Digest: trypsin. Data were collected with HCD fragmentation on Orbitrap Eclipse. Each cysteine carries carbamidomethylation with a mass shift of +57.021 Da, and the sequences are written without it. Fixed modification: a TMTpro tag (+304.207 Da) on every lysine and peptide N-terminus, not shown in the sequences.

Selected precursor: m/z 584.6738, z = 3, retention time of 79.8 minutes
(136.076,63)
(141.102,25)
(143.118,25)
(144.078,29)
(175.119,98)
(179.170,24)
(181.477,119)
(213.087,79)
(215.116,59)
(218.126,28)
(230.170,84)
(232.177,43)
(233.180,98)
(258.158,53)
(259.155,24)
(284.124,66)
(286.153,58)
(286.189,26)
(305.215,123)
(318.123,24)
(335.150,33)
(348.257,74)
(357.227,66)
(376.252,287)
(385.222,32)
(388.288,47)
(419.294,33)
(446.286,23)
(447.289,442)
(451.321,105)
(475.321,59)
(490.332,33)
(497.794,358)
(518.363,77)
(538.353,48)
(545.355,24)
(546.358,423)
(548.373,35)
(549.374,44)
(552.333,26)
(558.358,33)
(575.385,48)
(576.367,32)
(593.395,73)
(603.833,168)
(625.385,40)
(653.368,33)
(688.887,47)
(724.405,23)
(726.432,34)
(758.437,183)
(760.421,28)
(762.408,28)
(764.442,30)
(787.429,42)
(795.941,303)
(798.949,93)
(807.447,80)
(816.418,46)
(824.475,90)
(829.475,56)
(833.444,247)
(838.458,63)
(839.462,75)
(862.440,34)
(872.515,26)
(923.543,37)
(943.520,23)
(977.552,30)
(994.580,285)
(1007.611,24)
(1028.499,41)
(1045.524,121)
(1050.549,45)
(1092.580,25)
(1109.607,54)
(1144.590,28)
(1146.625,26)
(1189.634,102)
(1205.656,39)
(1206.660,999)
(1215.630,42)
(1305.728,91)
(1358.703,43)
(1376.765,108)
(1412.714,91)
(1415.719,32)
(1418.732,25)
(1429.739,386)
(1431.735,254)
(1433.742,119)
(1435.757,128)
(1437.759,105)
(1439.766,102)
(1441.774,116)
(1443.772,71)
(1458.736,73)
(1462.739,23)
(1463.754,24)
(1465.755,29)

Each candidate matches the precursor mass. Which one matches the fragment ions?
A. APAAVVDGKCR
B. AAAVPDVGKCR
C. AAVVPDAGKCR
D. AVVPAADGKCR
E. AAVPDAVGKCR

Answer: E, AAVPDAVGKCR. Ion matches (b and y): 6 for A, 11 for B, 12 for C, 7 for D and 18 for E.

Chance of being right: 99%
Interpreted peaks: 175.119 is y1 | 213.087 is int. PD | 284.124 is int. PDA | 305.215 is cleaved tag | 318.123 is y2-NH3 | 335.150 is y2 | 348.257 is a1 | 376.252 is b1 | 419.294 is a2 | 447.289 is b2 | 490.332 is int. GK | 497.794 is y6²⁺ | 518.363 is a3 | 546.358 is b3 | 603.833 is y8²⁺ | 653.368 is y9²⁺ | 688.887 is y10²⁺ | 758.437 is b5 | 807.447 is y4-NH3 | 824.475 is y4 | 829.475 is b6 | 872.515 is int. PDAVGK | 923.543 is y5 | 977.552 is y6-NH3 | 994.580 is y6 | 1092.580 is y7-NH3 | 1109.607 is y7 | 1189.634 is y8-NH3 | 1206.660 is y8 | 1305.728 is y9 | 1376.765 is y10